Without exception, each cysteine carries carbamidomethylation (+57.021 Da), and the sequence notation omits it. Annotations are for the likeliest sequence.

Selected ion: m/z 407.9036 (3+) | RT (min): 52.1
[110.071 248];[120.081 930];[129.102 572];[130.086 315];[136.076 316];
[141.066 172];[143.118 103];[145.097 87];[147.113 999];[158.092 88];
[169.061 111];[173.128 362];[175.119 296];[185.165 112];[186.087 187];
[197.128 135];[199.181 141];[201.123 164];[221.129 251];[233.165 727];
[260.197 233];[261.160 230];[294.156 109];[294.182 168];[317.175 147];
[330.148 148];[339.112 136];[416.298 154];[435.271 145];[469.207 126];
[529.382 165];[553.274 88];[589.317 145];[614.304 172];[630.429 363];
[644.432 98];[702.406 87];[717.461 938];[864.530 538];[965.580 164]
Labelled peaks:
175.119: y1 +R
416.298: y3 +IK
529.382: y4 +L
630.429: y5 +T
717.461: y6 +S
864.530: y7 +F
965.580: y8 +T
186.087: b2 +AN
169.061: b2-NH3
158.092: a2
120.081: Imm-F
Peptide call: ANATFSTLIKR (prob. 0.99)
Molecular formula: C54H92N16O16 | Monoisotopic mass: 1220.6877 Da | Precursor error: +1.0 ppm | Cleavages seen: 8 of 10 | Neutral mass: 1220.689 Da | Order not fixed by the main ion series: A1-N2, I9-K10

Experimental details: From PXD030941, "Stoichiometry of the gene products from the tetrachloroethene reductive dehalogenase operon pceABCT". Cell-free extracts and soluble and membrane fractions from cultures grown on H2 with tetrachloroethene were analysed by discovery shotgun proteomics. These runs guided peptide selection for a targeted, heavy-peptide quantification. Proteins were digested with trypsin. What were the spectra measured on? Orbitrap Exploris 480.